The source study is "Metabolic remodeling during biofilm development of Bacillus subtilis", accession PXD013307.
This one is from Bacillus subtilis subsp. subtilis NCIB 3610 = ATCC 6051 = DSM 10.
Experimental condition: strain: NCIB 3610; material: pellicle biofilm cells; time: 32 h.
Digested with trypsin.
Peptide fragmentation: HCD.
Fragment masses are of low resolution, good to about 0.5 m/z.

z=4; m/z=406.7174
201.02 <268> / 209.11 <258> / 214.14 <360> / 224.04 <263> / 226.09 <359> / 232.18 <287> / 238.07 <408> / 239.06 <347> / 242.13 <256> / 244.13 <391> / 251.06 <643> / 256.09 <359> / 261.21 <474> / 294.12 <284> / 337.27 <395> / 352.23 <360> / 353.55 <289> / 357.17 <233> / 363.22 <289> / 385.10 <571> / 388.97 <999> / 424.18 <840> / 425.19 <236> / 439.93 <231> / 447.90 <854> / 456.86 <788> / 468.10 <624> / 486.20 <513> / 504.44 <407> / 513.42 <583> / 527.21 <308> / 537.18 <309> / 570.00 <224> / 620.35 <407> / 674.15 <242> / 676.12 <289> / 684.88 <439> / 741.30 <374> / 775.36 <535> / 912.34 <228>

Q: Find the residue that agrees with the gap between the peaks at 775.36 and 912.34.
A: A gap of 136.98 fits histidine (H), residue mass 137.06.

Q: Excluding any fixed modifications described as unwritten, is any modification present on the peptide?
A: No, none to report.

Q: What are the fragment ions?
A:
mz,ion
261.21,y2
424.18,y3
537.18,y4
775.36,y6
912.34,y7
456.86,y7 2+
513.42,y8 2+
570.00,y9 2+
620.35,y10 2+
684.88,y11 2+
256.09,b3
385.10,b4
486.20,b5
363.22,b10 3+
238.07,b3-H2O
357.17,a4 or b7 2+

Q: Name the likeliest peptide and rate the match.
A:
#1 PSAETLLHTHLYNK, probability 99%

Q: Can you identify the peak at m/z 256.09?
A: Ion: b3. m/z: 256.09. Corresponds to the first 3 residues (PSA), charge 1+.